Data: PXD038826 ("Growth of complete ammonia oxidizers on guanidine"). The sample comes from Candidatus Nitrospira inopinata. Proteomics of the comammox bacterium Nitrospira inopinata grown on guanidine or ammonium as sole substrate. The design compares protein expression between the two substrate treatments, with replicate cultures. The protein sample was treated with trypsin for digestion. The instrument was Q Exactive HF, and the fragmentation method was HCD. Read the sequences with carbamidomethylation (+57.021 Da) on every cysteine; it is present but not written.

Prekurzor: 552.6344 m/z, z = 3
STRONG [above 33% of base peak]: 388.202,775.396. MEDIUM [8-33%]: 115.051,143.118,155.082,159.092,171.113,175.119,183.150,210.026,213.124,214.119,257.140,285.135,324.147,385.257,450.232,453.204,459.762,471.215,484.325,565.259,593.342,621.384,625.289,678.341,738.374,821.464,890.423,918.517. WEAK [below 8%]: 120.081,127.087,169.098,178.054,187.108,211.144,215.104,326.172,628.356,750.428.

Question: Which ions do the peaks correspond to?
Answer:
ion	m/z
F immonium	120.08
W immonium	159.09
y(1)	175.12
a(2)	257.14
b(2)	285.14
y(3)	385.26
b(3)-H2O	453.20
y(8) 2+	459.76
b(3)	471.22
y(4)	484.33
y(11) 2+	593.34
y(5)	621.38
b(5)	625.29
b(6)	738.37
y(6)	750.43
y(7)	821.46
y(8)	918.52

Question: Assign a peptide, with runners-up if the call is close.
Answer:
1. HFWPGLPAEHVPIR [99%]

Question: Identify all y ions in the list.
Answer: y1, y3, y4, y5, y6, y7, y8 and y11.

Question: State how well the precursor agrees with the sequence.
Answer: The computed m/z is 552.6317; the error is therefore +4.9 ppm.

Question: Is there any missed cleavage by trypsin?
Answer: There are none.